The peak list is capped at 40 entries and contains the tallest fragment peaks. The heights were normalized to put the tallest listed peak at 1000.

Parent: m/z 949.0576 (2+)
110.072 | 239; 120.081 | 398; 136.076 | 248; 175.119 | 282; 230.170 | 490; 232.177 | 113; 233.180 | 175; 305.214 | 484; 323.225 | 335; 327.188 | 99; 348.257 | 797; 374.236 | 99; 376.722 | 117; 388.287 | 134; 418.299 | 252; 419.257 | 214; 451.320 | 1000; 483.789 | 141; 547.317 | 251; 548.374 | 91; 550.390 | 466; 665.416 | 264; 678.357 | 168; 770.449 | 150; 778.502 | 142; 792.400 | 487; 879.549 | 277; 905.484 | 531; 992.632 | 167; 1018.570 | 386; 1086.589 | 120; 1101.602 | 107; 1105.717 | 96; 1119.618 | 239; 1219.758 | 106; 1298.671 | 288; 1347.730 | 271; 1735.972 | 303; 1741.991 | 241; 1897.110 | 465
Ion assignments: y1 (451.32), y2 (550.39), y3 (665.42), y4 (778.50), y5 (879.55), y6 (992.63), y7 (1105.72), y8 (1219.76), b1 (419.26), b2 (547.32), b3 (678.36), b4 (792.40), b5 (905.48), b6 (1018.57), b7 (1119.62), b9 (1347.73), b7-H2O (1101.60), precursor (1897.11), cleaved tag (305.21)
Interpretation: [TMTpro]-NQMNLLTLDVK[TMTpro]
Confidence: 99%
Modifications: a TMTpro tag on the N-terminus and a TMTpro tag on K11; Monoisotopic mass: 1896.1000 Da; Share of listed intensity explained: 54%; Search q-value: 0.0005; Taxon: Homo sapiens

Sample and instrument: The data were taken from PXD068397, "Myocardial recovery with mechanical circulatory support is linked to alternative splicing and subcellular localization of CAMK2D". Sample: Homo sapiens. Proteins were digested with trypsin. Note that the instrument was Q Exactive HF-X. Fragment peaks have been charge-reduced to 1+ wherever their charge could be determined.